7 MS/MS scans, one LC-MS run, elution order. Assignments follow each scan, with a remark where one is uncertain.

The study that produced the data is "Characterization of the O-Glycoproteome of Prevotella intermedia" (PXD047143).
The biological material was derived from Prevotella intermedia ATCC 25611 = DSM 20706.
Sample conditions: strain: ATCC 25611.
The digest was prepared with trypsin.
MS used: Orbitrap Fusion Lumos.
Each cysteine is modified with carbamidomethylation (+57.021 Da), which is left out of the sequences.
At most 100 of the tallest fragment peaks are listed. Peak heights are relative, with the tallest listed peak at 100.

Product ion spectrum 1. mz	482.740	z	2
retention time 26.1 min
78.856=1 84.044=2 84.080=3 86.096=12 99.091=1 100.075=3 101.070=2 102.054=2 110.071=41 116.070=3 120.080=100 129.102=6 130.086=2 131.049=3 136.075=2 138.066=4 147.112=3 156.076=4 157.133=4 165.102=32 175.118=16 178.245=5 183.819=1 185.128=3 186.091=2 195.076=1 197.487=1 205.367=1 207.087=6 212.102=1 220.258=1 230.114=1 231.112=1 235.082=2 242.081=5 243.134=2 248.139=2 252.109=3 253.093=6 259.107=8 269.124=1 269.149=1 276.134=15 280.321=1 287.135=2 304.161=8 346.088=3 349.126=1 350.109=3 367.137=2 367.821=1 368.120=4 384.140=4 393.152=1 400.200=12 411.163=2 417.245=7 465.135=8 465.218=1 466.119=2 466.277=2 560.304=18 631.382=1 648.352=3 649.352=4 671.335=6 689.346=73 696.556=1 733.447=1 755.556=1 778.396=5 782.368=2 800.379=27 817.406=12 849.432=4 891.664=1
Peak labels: 175.118 (y1 +R), 304.161 (y2 +E), 417.245 (y3 +L), 560.304 (y4 +E(+14.02)), 689.346 (y5 +E), 817.406 (y6 +Q), 276.134 (b2 +FQ), 287.135 (y2-NH3), 671.335 (y5-H2O), 800.379 (y6-NH3), 400.200 (y6-H2O++), 259.107 (b2-NH3), 248.139 (a2), 243.134 (int(LE)), 84.044 (E-H2O immonium), 86.096 (L/I immonium), 101.070 (Q immonium), 102.054 (E immonium), 120.080 (F immonium)
Shortlist:
1) FQEE(+14.02)LER (very likely)
Molecular formula: C42H65N11O15; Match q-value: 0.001

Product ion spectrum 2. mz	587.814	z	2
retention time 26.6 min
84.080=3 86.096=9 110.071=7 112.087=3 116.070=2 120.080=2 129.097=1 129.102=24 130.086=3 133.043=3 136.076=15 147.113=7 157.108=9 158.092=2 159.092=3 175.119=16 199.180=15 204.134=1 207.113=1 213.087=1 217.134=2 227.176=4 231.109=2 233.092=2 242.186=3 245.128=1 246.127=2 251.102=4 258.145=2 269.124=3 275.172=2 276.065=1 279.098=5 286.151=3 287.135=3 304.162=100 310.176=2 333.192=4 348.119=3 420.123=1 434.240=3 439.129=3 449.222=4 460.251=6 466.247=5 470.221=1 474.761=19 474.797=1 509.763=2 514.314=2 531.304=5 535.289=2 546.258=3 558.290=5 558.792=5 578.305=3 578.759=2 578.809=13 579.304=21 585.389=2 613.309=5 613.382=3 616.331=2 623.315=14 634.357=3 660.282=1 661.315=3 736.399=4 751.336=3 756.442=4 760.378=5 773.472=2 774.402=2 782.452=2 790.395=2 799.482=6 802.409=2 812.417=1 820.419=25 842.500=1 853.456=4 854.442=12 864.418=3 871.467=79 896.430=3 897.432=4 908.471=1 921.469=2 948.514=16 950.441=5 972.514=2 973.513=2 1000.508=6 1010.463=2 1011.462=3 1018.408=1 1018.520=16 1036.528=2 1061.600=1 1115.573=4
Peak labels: 175.119 (y1 +R), 304.162 (y2 +E), 661.315 (y5 +VE(+14.02)D), 774.402 (y6 +I), 921.469 (y7 +F), 1018.520 (y8 +P), 509.763 (y8++), 514.314 (b4), 613.382 (b5 +V), 756.442 (b6 +E(+14.02)), 871.467 (b7 +D), 1000.508 (b8 +E), 157.108 (y1-H2O), 158.092 (y1-NH3), 286.151 (y2-H2O), 287.135 (y2-NH3), 853.456 (b7-H2O), 854.442 (b7-NH3), 585.389 (a5), 972.514 (a8), 578.809 (parent-H2O++), 579.304 (parent-NH3++), 217.134 (int(PF-CO)), 245.128 (int(PF)), 86.096 (L/I immonium), 112.087 (R-NH3 immonium), 120.080 (F immonium), 973.513 (a8 M+1)
Shortlist:
1) RPFIVE(+14.02)DER (very likely)
Molecular formula: C52H83N15O16; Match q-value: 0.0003

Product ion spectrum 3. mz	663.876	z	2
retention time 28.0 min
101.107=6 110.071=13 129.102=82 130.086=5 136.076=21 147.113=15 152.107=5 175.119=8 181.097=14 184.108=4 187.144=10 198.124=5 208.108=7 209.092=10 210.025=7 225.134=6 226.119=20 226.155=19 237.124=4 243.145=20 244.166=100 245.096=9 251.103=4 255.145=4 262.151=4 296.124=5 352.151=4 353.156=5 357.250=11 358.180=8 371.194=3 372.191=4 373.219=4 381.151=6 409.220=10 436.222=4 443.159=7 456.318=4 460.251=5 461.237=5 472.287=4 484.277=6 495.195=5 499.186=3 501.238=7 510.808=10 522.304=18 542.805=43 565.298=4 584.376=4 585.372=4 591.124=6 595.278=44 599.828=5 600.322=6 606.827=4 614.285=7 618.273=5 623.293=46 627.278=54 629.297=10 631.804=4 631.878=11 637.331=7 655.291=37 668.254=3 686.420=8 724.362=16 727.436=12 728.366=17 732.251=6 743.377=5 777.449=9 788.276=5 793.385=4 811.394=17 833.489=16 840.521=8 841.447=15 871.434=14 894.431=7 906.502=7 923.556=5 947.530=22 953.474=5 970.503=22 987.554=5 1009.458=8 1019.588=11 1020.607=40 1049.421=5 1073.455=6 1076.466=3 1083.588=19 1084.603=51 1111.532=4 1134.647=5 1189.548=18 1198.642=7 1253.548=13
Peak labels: 147.113 (y1 +K), 244.166 (y2 +P), 357.250 (y3 +L), 456.318 (y4 +V), 584.376 (y5 +Q), 727.436 (y6 +E(+14.02)), 840.521 (y7 +I), 987.554 (y8 +M(+15.99)), 1084.603 (y9 +P), 542.805 (y9++), 1198.642 (y10 +N), 599.828 (y10++), 243.145 (b2 +KN), 600.322 (b5 +PM(+15.99)I), 743.377 (b6 +E(+14.02)), 372.191 (b6++), 871.434 (b7 +Q), 436.222 (b7++), 970.503 (b8 +V), 1083.588 (b9 +L), 129.102 (y1-H2O), 130.086 (y1-NH3), 226.155 (y2-H2O), 923.556 (y8-CH4SO), 1020.607 (y9-CH4SO), 510.808 (y9-CH4SO++), 1134.647 (y10-CH4SO), 225.134 (b2-H2O), 226.119 (b2-NH3), 906.502 (b8-CH4SO), 953.474 (b8-NH3), 1019.588 (b9-CH4SO), 101.107 (a1), 631.878 (parent-CH4SO++), 358.180 (int(PM(+15.99)I)), 371.194 (int(E(+14.02)QV)), 484.277 (int(IE(+14.02)QV)), 501.238 (int(PM(+15.99)IE(+14.02))), 629.297 (int(PM(+15.99)IE(+14.02)Q)), 728.366 (int(PM(+15.99)IE(+14.02)QV))
Shortlist:
1) KNPM(+15.99)IE(+14.02)QVLPK (very likely)
Molecular formula: C59H103N15O17S; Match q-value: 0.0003

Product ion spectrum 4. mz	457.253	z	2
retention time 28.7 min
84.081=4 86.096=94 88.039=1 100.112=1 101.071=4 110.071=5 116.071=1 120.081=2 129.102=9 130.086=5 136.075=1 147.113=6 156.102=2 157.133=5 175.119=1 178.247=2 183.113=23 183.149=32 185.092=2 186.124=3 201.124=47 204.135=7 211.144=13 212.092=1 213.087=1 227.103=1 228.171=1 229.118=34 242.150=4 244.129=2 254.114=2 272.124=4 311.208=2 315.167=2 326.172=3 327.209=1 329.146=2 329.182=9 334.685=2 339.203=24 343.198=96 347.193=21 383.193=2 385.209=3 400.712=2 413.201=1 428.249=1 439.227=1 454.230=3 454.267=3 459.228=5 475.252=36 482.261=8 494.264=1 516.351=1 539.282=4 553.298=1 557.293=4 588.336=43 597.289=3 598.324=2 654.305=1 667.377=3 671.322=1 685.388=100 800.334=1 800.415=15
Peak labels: 147.113 (y1 +K), 204.135 (y2 +G), 347.193 (y3 +E(+14.02)), 475.252 (y4 +Q), 588.336 (y5 +L), 685.388 (y6 +P), 343.198 (y6++), 800.415 (y7 +D), 400.712 (y7++), 229.118 (b2 +ID), 326.172 (b3 +P), 129.102 (y1-H2O), 130.086 (y1-NH3), 186.124 (y2-H2O), 329.182 (y3-H2O), 667.377 (y6-H2O), 334.685 (y6-NH3++), 201.124 (a2), 183.149 (int(PL-CO)), 185.092 (int(DP-CO)), 211.144 (int(PL)), 213.087 (int(DP)), 242.150 (int(LQ)), 244.129 (int(QE(+14.02)-CO)), 254.114 (int(QE(+14.02)-H2O)), 272.124 (int(QE(+14.02))), 329.146 (int(QE(+14.02)G)), 339.203 (int(PLQ)), 385.209 (int(LQE(+14.02))), 454.230 (int(DPLQ)), 482.261 (int(PLQE(+14.02))), 539.282 (int(PLQE(+14.02)G)), 84.081 (K-NH3 immonium), 86.096 (L/I immonium), 88.039 (D immonium), 101.071 (Q immonium)
Shortlist:
1) IDPLQE(+14.02)GK (very likely)
Molecular formula: C40H68N10O14; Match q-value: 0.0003

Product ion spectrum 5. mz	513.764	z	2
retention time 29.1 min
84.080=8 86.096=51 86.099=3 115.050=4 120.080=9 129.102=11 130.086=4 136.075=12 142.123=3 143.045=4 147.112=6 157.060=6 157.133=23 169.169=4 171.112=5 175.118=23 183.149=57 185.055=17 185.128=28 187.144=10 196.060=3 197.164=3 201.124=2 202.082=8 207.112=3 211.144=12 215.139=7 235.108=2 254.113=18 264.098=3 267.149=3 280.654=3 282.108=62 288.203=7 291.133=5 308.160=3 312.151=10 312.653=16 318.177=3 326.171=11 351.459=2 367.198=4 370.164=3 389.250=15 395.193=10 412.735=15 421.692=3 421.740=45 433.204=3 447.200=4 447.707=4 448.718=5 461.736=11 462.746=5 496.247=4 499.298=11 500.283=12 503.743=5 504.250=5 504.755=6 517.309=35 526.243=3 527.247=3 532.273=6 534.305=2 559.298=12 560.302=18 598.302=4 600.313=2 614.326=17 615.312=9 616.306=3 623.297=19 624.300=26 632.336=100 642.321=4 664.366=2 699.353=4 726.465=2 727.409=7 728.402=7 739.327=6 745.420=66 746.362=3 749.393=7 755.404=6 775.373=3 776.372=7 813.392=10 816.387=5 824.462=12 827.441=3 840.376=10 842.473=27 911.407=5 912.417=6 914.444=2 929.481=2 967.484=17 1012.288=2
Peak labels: 175.118 (y1 +R), 288.203 (y2 +L), 389.250 (y3 +T), 517.309 (y4 +Q), 632.336 (y5 +D), 745.420 (y6 +L), 842.473 (y7 +P), 421.740 (y7++), 185.055 (b2 +SN(-17.03)), 282.108 (b3 +P), 395.193 (b4 +L), 739.327 (b7 +DQT), 499.298 (y4-H2O), 500.283 (y4-NH3), 614.326 (y5-H2O), 615.312 (y5-NH3), 308.160 (y5-NH3++), 727.409 (y6-H2O), 824.462 (y7-H2O), 412.735 (y7-H2O++), 461.736 (y8-NH3++), 264.098 (b3-H2O), 157.060 (a2), 254.113 (a3), 367.198 (a4), 504.755 (parent-H2O++), 183.149 (int(PL-CO)), 187.144 (int(TL-CO)), 211.144 (int(PL)), 215.139 (int(TL)), 326.171 (int(PLD)), 86.096 (L/I immonium)
Shortlist:
1) SN(-17.03)PLDQTLR (likely)

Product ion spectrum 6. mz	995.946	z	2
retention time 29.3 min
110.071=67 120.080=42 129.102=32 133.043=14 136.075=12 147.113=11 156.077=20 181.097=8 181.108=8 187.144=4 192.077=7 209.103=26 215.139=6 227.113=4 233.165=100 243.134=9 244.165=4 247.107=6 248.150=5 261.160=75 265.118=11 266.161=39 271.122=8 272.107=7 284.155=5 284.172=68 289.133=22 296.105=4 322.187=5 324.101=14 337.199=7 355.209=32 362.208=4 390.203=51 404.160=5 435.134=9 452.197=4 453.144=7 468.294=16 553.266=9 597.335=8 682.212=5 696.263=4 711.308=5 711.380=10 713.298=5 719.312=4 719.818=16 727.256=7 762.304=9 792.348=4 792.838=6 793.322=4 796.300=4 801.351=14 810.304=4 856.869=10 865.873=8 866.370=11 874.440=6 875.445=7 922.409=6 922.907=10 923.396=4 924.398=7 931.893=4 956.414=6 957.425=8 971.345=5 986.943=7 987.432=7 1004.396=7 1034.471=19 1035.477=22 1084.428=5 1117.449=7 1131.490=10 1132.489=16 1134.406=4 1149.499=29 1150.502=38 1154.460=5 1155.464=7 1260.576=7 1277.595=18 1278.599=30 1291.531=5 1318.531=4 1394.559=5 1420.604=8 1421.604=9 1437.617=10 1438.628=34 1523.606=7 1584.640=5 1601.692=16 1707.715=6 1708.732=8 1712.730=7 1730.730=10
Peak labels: 147.113 (y1 +K), 284.172 (y2 +H), 355.209 (y3 +A), 468.294 (y4 +L), 597.335 (y5 +E), 711.380 (y6 +N), 874.440 (y7 +Y), 1034.471 (y8 +C), 1149.499 (y9 +D), 1277.595 (y10 +K), 1437.617 (y11 +C), 719.312 (y11++), 261.160 (b2 +FL), 390.203 (b3 +E), 553.266 (b4 +Y), 713.298 (b5 +C), 956.414 (b7 +KD), 129.102 (y1-H2O), 266.161 (y2-H2O), 337.199 (y3-H2O), 1131.490 (y9-H2O), 1260.576 (y10-NH3), 1420.604 (y11-NH3), 233.165 (a2), 362.208 (a3), 181.108 (int(AH-CO)), 209.103 (int(AH)), 215.139 (int(LE-CO)), 243.134 (int(LE)), 289.133 (int(CK)), 296.105 (int(YC-CO)), 322.187 (int(LAH)), 324.101 (int(YC)), 404.160 (int(CKD)), 435.134 (int(EYC-H2O)), 452.197 (int(YCK)), 453.144 (int(EYC)), 110.071 (H immonium), 120.080 (F immonium), 133.043 (C(cam) immonium), 136.075 (Y immonium), 719.818 (y11++ M+1), 875.445 (y7 M+1), 957.425 (b7 M+1), 1035.477 (y8 M+1), 1132.489 (y9-H2O M+1), 1150.502 (y9 M+1), 1278.599 (y10 M+1), 1421.604 (y11-NH3 M+1), 1438.628 (y11 M+1)
Shortlist:
1) FLEYCKDCYNELAHK picked at isotope +1 (near certain)
Molecular formula: C88H128N22O27S2; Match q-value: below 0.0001

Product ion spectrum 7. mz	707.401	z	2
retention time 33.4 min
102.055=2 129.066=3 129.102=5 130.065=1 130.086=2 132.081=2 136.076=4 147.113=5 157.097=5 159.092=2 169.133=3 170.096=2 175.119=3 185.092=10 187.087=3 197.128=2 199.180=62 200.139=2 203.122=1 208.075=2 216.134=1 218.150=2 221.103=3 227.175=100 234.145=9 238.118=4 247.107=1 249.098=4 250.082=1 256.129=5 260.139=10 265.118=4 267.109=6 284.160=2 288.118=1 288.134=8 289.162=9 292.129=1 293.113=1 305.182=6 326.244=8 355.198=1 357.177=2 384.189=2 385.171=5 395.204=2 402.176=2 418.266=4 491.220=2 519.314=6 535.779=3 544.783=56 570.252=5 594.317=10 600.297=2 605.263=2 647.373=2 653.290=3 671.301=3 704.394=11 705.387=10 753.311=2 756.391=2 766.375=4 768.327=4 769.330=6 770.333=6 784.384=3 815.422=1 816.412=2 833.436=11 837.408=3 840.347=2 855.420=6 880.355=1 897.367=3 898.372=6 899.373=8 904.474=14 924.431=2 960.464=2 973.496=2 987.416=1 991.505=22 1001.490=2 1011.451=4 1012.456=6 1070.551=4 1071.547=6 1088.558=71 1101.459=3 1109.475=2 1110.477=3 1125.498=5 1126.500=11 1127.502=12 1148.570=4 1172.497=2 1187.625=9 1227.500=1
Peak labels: 147.113 (y1 +K), 234.145 (y2 +S), 305.182 (y3 +A), 418.266 (y4 +L), 519.314 (y5 +T), 647.373 (y6 +Q), 704.394 (y7 +G), 833.436 (y8 +Q(+0.98)), 904.474 (y9 +A), 991.505 (y10 +S), 1088.558 (y11 +P), 544.783 (y11++), 1187.625 (y12 +V), 594.317 (y12++), 227.175 (b2 +LL), 326.244 (b3 +V), 129.102 (y1-H2O), 130.086 (y1-NH3), 216.134 (y2-H2O), 815.422 (y8-H2O), 816.412 (y8-NH3), 973.496 (y10-H2O), 1070.551 (y11-H2O), 535.779 (y11-H2O++), 199.180 (a2), 157.097 (int(PS-CO)), 169.133 (int(VP-CO)), 185.092 (int(PS)), 197.128 (int(VP)), 238.118 (int(PSA-H2O)), 256.129 (int(PSA)), 284.160 (int(VPS)), 288.118 (int(SAQ(+0.98))), 355.198 (int(VPSA)), 385.171 (int(PSAQ(+0.98))), 570.252 (int(PSAQ(+0.98)GQ))
Shortlist:
1) LLVPSAQ(+0.98)GQTLASK (toss-up)
2) LIVPSAQ(+0.98)GQTLASK (toss-up)
The sequence fits with Ile and with Leu.